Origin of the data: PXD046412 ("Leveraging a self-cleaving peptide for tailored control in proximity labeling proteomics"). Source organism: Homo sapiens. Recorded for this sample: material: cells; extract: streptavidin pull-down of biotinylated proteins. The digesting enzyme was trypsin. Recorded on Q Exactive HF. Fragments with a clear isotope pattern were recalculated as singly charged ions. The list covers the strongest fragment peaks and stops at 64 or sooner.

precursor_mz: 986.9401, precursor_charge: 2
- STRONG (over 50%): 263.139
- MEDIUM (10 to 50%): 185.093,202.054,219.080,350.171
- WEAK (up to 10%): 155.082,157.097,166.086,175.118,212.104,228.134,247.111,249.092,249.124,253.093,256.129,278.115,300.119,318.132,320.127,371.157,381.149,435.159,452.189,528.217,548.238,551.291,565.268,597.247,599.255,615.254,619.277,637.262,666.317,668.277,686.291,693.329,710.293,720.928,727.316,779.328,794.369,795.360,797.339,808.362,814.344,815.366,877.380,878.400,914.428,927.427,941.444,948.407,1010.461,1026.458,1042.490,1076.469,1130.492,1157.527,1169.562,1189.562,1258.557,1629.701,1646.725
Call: AM(+15.99)TDTFTLQAHDQFSPF
Match confidence: secure
Next best: -
Modified residues: oxidation on M2; Calculated mass: 1971.8673 Da; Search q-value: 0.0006; Taxon: Homo sapiens; Neutral mass: 1971.866 Da
Identified fragments: b2-CH4SO = 155.082, SP-CO internal = 157.097, y1 = 166.086, SP internal = 185.093, b2 = 219.080, M(+15.99)T internal = 249.092, TF internal = 249.124, HD internal = 253.093, b3-CH4SO = 256.129, y2 = 263.139, TDT-H2O internal = 300.119, TDT internal = 318.132, b3 = 320.127, y3 = 350.171, b4-CH4SO = 371.157, HDQ internal = 381.149, b4 = 435.159, QAHD internal = 452.189, HDQF internal = 528.217, y7 = 877.380, y9 = 1076.469, b11-CH4SO = 1169.562, y10 = 1189.562